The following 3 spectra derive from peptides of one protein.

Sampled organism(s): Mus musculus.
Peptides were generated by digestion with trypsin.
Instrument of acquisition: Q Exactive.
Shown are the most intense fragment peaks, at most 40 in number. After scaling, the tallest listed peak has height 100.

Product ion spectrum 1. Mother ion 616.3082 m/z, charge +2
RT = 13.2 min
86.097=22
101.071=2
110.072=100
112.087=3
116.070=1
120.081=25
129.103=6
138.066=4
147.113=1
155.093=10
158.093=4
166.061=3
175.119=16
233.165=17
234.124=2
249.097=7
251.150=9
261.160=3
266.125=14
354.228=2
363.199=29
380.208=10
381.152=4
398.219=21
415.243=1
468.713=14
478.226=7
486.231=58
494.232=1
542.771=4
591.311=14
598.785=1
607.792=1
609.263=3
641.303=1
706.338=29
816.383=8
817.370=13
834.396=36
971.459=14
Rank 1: FLHQDIDSTR, 99%
Assigned peaks:
110.07 Imm-H
486.23 y8^2
834.40 y7
706.34 y6
363.20 y3
120.08 Imm-F
86.10 Imm-L/I
398.22 b3
233.17 a2
175.12 y1
266.13 HQ internal
591.31 y5
971.46 y8
817.37 y7-NH3
380.21 b3-H2O
251.15 LH internal
816.38 y7-H2O
478.23 y4
158.09 y1-NH3
542.77 y9^2
381.15 HQD internal
261.16 b2
112.09 Imm-R-NH3
101.07 Imm-Q
607.79 prec-NH3^2
494.23 LHQD internal
641.30 b5

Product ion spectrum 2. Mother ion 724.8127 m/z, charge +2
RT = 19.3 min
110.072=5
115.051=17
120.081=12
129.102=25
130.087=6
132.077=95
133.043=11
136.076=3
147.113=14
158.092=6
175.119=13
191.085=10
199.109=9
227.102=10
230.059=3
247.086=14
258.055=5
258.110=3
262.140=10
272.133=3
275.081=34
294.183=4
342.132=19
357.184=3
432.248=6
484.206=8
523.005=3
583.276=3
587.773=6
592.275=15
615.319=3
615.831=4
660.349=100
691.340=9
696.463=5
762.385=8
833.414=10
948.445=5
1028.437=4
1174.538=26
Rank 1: NC[Carbamidomethyl]PEDAAVC[Carbamidomethyl]AVDK, 99%
Assigned peaks:
275.08 b2
1174.54 y11
129.10 y1-H2O
342.13 PED internal
592.28 y5
147.11 y1
247.09 a2
133.04 Imm-C(cam)
833.41 y8
262.14 y2
691.34 y6
762.39 y7
484.21 PEDAA internal
130.09 y1-NH3
432.25 y4
587.77 y11^2
948.45 y9
258.06 b2-NH3
258.11 DAA internal
583.28 PEDAAV internal

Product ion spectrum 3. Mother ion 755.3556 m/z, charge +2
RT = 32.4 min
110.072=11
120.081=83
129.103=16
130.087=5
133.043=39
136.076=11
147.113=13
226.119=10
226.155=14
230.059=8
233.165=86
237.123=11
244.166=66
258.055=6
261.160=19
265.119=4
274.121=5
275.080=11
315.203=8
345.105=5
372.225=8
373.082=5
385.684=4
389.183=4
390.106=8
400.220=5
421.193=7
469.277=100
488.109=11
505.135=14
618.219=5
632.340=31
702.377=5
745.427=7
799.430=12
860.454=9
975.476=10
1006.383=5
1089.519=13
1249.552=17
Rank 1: FIC[Carbamidomethyl]NDDIYPGAPK, 99%
Assigned peaks:
469.28 y5
233.17 a2
120.08 Imm-F
244.17 y2
133.04 Imm-C(cam)
632.34 y6
261.16 b2
1249.55 y11
129.10 y1-H2O
226.16 y2-H2O
505.14 C[Carbamidomethyl]NDD internal
1089.52 y10
147.11 y1
275.08 C[Carbamidomethyl]N internal
136.08 Imm-Y
975.48 y9
226.12 PGA internal
860.45 y8
315.20 y3
390.11 C[Carbamidomethyl]ND internal
372.23 y4
421.19 b3
745.43 y7
130.09 y1-NH3
274.12 IC[Carbamidomethyl] internal
345.11 NDD internal
389.18 YPGA internal

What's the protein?
Cation-independent mannose-6-phosphate receptor (Igf2r, Q07113).